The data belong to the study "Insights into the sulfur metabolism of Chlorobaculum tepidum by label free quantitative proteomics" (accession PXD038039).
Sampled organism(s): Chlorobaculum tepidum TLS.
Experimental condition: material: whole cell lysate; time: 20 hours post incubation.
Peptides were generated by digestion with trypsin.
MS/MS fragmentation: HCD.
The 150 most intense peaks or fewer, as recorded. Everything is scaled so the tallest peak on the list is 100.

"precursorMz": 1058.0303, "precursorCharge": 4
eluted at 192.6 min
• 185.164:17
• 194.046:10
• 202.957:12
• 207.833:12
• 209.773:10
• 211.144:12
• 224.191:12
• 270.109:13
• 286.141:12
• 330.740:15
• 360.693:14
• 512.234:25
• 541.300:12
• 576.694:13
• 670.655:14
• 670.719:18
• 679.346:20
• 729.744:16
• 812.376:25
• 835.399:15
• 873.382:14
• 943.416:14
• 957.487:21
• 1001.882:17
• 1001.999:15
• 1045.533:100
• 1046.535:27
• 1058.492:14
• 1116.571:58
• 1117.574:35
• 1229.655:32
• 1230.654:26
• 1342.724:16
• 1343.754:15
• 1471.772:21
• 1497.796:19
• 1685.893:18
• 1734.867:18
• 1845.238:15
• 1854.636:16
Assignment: TTDVTGSVTLPEGVEMVMPGDNLSIDVELIAPIAMEESLR
Reliability: 60%
Fragment assignments: 211.144 [LP internal] | 270.109 [PGD internal] | 286.141 [EGV internal] | 512.234 [PEGVE internal] | 835.399 [y7] | 957.487 [b10-H2O] | 1045.533 [y9] | 1046.535 [y9 M+1] | 1116.571 [y10] | 1117.574 [y10 M+1] | 1229.655 [y11] | 1230.654 [y11 M+1] | 1471.772 [y13] | 1734.867 [y32^2]